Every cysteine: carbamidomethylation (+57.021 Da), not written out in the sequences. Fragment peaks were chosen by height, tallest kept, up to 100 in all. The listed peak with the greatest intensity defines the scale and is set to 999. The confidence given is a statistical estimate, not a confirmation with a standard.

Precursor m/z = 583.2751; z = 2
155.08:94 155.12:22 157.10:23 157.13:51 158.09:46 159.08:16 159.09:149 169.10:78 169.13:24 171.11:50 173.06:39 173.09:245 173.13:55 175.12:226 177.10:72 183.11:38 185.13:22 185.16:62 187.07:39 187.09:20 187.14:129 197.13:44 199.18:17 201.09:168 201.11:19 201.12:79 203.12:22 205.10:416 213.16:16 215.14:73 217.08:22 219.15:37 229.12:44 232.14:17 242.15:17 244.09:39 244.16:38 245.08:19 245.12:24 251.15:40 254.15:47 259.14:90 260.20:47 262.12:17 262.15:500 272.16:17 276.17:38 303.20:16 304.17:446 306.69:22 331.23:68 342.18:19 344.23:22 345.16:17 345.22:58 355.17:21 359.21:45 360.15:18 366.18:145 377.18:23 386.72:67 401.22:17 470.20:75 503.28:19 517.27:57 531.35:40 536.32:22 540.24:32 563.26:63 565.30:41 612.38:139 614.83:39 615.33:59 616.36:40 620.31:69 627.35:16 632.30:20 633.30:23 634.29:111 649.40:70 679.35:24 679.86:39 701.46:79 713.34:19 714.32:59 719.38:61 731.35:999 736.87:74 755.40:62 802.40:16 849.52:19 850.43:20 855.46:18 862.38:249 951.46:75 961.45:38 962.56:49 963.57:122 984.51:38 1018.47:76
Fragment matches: 175.12: y1 +R, 262.15: y2 +S, 377.18: y3 +D, 563.26: y4 +W, 634.29: y5 +A, 731.35: y6 +P, 366.18: y6++, 862.38: y7 +M, 961.45: y8 +V, 1018.47: y9 +G, 205.10: b2 +FG, 304.17: b3 +V, 158.09: y1-NH3, 245.12: y2-NH3, 360.15: y3-NH3, 713.34: y6-H2O, 714.32: y6-NH3, 187.09: b2-H2O, 177.10: a2, 276.17: a3, 157.10: internal GV, 169.10: internal PA, 355.17: internal PAW, 470.20: internal PAWD, 159.09: imm W
Call: FGVMPAWDSR
Estimated confidence: 99%
Modified residues: none; Theoretical neutral mass: 1164.5386 Da; Precursor error: -2.5 ppm; Matched intensity: 53%; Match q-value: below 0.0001; From protein: Cbb3-type cytochrome c oxidase subunit (ccoP-1, Q5LMP0); Residues: 259-268; Organism: Ruegeria pomeroyi; Order not fixed by the main ion series: none

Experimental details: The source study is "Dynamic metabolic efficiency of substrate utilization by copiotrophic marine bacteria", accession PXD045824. The study covers Alteromonas macleodii and Ruegeria pomeroyi DSS-3. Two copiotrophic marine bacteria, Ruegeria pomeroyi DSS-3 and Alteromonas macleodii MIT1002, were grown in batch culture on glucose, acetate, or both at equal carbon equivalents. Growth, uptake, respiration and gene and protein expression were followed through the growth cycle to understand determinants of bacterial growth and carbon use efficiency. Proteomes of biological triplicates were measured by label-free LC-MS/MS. Recorded for this sample: strain: DSS-3; material: cells; medium: acetate. The peptides come from proteins digested with trypsin. Note that the instrument was Orbitrap Fusion.